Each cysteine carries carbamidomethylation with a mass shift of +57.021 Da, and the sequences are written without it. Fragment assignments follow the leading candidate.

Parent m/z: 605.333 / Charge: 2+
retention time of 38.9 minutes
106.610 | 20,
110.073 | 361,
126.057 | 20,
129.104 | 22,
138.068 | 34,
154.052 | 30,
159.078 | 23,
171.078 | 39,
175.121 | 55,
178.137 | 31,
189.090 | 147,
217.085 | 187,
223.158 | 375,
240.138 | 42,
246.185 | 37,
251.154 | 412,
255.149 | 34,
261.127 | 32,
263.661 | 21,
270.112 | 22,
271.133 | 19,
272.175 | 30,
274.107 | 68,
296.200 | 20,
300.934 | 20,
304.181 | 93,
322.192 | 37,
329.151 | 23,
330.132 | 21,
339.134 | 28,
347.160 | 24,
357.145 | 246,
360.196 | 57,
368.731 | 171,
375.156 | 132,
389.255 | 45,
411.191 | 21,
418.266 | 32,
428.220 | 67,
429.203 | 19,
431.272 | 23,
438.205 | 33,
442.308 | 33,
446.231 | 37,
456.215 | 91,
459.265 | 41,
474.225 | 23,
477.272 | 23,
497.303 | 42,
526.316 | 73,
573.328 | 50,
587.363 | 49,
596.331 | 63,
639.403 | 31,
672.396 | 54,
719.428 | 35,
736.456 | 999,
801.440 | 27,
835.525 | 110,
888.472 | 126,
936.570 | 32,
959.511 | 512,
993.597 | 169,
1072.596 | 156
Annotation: y1 at 175.121 | y2 at 272.175 | y5 at 573.328 | y6 at 672.396 | y7 at 801.440 | y8 at 888.472 | y9 at 959.511 | y10 at 1072.596 | b2 at 251.154 | b3 at 322.192 | y2-NH3 at 255.149 | b3-H2O at 304.181 | a2 at 223.158 | parent-H2O^2 at 596.331 | imm(H) at 110.073
Peptide candidates:
#1 HLASEVGMLPR | near certain, 99%
PTMs: none | Formula: C52H88N16O15S | Matched intensity: 40% | Bonds covered: 8 of 10 | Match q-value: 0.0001 | Source protein: Polyribonucleotide nucleotidyltransferase (pnp, A0A7Z8CYB3) | Protein positions: 330-340

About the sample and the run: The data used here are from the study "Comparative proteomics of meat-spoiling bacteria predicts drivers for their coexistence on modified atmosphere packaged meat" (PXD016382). Sample details: material: bacterial cells; medium: meat simulation medium; time: exponential growth phase. Proteins were cut into peptides with trypsin. Acquired on Q Exactive HF-X with HCD.